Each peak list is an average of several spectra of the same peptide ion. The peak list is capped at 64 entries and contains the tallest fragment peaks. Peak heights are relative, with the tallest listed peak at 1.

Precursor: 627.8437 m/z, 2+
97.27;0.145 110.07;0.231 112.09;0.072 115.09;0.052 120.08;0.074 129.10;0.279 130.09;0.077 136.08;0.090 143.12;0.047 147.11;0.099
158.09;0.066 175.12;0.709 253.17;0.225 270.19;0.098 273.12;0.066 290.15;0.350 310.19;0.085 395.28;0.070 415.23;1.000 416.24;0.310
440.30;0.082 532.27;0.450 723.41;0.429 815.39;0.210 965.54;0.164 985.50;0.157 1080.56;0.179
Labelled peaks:
mz,ion
112.09,immonium R-NH3
158.09,y_1-NH3
175.12,y_1
253.17,b_2-NH3
270.19,b_2
273.12,y_2-NH3
290.15,y_2
310.19,b_3-NH3
440.30,b_4
532.27,y_4
723.41,b_7
815.39,y_7
965.54,b_9
985.50,y_9
1080.56,b_10
Suggested sequence: IRGIPADLEDR
Confidence in the match: secure, 99%
Chemical formula: C53H91N17O18
Organism: Escherichia coli
Order not shown by the fragments: I1-R2, G3-I4, P5-D7, L8-E9

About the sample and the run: Species of origin: Escherichia coli. Fragmentation used: HCD.